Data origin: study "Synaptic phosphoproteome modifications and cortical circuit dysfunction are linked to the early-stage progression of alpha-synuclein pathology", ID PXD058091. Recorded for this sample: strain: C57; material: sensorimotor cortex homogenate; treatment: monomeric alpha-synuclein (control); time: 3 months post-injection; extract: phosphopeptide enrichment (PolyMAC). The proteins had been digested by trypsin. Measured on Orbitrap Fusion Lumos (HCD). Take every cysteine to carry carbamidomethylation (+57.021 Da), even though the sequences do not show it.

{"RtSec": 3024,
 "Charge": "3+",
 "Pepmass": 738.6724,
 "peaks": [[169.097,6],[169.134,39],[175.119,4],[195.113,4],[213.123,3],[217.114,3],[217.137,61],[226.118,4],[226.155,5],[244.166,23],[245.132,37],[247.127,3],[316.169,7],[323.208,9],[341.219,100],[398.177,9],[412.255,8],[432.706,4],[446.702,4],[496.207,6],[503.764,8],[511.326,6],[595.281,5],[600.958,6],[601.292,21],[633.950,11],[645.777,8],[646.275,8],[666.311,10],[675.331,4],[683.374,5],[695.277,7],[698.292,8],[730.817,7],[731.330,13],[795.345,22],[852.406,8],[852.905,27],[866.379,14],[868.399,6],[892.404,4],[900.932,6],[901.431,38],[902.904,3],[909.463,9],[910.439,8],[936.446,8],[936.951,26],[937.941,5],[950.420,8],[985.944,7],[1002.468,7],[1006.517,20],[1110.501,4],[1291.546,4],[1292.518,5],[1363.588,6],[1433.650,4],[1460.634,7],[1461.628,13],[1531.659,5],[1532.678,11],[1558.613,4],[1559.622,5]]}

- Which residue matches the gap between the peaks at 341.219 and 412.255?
  The gap is 71.036, which matches alanine (A), residue mass 71.037.

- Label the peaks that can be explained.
  AP internal	169.097
PP internal	195.113
a2	217.137
y2-H2O	226.155
y2	244.166
b2	245.132
b3	316.169
y3-H2O	323.208
y3	341.219
y4	412.255
PPEGD internal	496.207
y10++	503.764
y5	511.326
PPERD internal	595.281
y7	683.374
y16-H3PO4++	852.406
y17-H3PO4++	900.932
y9	909.463
b8	910.439
y18-H3PO4++	936.446
y10	1006.517
b10-H3PO4	1110.501
b13-H3PO4	1433.650

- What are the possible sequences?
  {"IMAPPERDMS(ph)PPEGDVAPPK": "99%"}

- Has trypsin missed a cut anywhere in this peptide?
  1 altogether: after R7.